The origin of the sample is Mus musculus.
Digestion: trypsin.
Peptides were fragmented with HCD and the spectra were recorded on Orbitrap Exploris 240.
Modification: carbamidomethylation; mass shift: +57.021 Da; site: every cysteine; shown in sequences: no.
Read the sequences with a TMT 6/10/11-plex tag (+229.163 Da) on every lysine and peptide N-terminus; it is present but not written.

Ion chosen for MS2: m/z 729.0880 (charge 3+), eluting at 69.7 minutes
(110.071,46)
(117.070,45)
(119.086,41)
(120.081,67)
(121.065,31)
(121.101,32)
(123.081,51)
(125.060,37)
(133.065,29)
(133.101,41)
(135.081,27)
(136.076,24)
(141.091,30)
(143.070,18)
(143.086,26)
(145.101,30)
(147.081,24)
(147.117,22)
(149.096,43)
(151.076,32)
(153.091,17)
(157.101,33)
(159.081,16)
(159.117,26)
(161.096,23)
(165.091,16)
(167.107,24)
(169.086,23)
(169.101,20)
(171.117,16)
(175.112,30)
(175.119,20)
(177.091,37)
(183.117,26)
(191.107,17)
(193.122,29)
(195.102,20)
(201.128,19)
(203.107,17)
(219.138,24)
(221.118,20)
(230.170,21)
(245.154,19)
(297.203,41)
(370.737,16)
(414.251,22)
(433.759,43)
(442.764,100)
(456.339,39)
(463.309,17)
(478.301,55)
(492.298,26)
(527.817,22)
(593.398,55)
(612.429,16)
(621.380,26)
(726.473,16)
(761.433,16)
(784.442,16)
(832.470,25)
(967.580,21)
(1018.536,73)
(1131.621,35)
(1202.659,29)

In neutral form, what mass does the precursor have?
First m/z − 1.00728, then × 3: 2184.242 Da.

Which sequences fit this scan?
LIHFSGVALGEACTIVLR, 99%

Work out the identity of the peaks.
110.071 (immonium H) | 120.081 (immonium F) | 175.119 (y1+) | 230.170 (tag ion) | 297.203 (b3++) | 370.737 (b4++) | 414.251 (b5++) | 433.759 (b6-H2O++) | 442.764 (b6++) | 456.339 (b2+) | 492.298 (b7++) | 527.817 (b8++) | 593.398 (b3+) | 761.433 (y6+) | 832.470 (y7+) | 1018.536 (y9+) | 1131.621 (y10+) | 1202.659 (y11+)

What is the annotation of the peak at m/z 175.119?
The ion observed at m/z 175.119 is y1+. It represents the last residue (R), charge 1+.